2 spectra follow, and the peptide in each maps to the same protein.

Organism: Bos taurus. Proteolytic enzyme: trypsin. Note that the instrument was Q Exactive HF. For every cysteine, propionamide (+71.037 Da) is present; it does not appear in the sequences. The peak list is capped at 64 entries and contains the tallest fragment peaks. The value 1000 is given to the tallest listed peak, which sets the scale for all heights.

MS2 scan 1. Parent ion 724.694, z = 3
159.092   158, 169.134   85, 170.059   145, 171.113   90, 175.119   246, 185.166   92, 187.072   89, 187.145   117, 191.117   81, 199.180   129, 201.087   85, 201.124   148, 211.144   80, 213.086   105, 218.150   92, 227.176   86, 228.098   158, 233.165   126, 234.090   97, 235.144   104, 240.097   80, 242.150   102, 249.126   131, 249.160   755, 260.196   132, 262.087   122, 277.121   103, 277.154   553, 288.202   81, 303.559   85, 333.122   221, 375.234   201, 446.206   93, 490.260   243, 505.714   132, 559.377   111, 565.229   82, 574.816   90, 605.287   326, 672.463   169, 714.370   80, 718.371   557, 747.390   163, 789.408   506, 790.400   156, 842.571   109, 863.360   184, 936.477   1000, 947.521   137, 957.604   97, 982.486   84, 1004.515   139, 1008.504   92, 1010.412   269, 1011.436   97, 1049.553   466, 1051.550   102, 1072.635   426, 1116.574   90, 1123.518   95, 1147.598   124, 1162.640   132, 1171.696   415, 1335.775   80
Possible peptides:
1) SCAISSENFLIFALDDSLR (secure)
Annotated peaks: y1 (175.119), int(LI-CO) (199.180), int(IS) (201.124), int(LI) (227.176), a2 (234.090), b2 (262.087), y2 (288.202), b3 (333.122), y3 (375.234), b4 (446.206), y4 (490.260), y5 (605.287), y6 (718.371), y7 (789.408), b8 (863.360), y8 (936.477), b9 (1010.412), y9 (1049.553), b10 (1123.518), y10 (1162.640)
Another precursor seems to contribute: IYVDDGLISLLVK (2+, m/z 724.42): b2 (277.154), y5 (559.377), y6 (672.463), y8 (842.571), y11 (1171.696)

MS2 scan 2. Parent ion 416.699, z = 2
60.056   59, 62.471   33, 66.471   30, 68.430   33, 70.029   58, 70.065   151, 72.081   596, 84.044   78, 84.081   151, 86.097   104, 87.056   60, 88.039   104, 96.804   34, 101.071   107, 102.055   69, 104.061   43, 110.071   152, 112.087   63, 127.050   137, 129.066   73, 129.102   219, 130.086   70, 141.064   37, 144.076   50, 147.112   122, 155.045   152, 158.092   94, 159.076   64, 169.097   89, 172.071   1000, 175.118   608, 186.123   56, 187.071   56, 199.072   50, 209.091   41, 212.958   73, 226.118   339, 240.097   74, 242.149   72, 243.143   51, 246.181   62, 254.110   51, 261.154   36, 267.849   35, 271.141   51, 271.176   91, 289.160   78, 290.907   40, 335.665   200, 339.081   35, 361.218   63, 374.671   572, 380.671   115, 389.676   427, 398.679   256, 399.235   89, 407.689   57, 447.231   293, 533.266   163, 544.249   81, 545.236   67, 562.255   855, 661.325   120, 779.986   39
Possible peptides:
1) GNVDGTNR (secure)
Annotated peaks: V immonium (72.081), N immonium (87.056), D immonium (88.039), R-NH3 immonium (112.087), int(GT-H2O) (141.064), a2 (144.076), b2-NH3 (155.045), y1-NH3 (158.092), int(GT) (159.076), b2 (172.071), y1 (175.118), a3 (243.143), b3-NH3 (254.110), b3 (271.141), y2 (289.160), p-H2O 2+ (407.689), y4 (447.231), y5-H2O (544.249), y5 (562.255), y6 (661.325)

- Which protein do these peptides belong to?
  Low-density lipoprotein receptor-related protein 2 (LRP2, F1N6H1).